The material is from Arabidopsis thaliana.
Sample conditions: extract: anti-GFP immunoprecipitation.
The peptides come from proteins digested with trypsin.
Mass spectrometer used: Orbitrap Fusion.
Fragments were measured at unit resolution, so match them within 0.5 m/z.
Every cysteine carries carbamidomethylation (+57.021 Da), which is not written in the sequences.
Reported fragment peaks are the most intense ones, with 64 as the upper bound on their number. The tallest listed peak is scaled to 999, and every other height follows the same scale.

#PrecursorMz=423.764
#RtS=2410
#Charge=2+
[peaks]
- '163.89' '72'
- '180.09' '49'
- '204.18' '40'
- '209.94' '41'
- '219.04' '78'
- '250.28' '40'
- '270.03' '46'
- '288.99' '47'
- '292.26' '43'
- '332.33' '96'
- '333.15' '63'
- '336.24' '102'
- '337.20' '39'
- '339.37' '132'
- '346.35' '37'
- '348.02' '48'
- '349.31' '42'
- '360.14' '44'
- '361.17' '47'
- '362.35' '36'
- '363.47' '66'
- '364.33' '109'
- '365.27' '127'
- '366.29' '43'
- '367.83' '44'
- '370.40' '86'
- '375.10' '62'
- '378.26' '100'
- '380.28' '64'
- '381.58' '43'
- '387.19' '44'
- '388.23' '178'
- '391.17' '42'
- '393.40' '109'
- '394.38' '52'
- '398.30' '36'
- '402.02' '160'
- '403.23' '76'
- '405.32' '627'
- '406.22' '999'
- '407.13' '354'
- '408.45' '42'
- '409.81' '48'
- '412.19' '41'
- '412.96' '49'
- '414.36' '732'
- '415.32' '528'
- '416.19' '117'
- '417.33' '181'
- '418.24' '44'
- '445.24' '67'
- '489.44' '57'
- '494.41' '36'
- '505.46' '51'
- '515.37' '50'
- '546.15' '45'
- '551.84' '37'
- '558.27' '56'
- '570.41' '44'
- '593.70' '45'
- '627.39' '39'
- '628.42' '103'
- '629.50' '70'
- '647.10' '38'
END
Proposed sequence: FALILNR
Chance of being right: 80%
Runners-up: -
Neutral mass: 845.513 Da
Peak labels:
b2: 219.04
b3: 332.33
p-H2O 2+: 414.36
b4: 445.24
y4: 515.37
b5: 558.27
y5: 628.42